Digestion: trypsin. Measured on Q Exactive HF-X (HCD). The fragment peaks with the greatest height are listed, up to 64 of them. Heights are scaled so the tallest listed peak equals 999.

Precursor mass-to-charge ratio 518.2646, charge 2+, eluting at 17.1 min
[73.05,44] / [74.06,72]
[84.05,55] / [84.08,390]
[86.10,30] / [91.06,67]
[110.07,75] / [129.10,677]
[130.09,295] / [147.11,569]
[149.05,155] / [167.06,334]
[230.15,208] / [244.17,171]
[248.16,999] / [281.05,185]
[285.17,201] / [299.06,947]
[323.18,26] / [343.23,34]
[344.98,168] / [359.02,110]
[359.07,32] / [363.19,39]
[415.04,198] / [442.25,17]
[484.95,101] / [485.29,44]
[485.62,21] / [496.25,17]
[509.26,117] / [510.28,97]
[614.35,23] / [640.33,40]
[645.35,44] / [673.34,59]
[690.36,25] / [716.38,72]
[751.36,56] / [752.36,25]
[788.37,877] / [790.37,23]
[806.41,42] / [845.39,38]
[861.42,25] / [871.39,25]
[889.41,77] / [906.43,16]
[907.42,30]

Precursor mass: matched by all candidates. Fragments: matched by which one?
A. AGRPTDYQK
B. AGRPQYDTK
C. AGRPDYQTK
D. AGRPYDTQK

B: AGRPQYDTK. b and y ions matched in the spectrum: 4 for A, 9 for B, 6 for C and 4 for D.

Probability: 99%
Fragment assignments: [(74.06, "immonium T"), (84.05, "immonium Q-NH3"), (84.08, "immonium K-NH3"), (129.10, "y1-H2O"), (130.09, "y1-NH3"), (147.11, "y1"), (230.15, "y2-H2O"), (248.16, "y2"), (285.17, "b3"), (363.19, "y3"), (509.26, "precursor-H2O++"), (510.28, "b5"), (645.35, "a6"), (673.34, "b6"), (751.36, "y6"), (788.37, "b7"), (889.41, "b8")]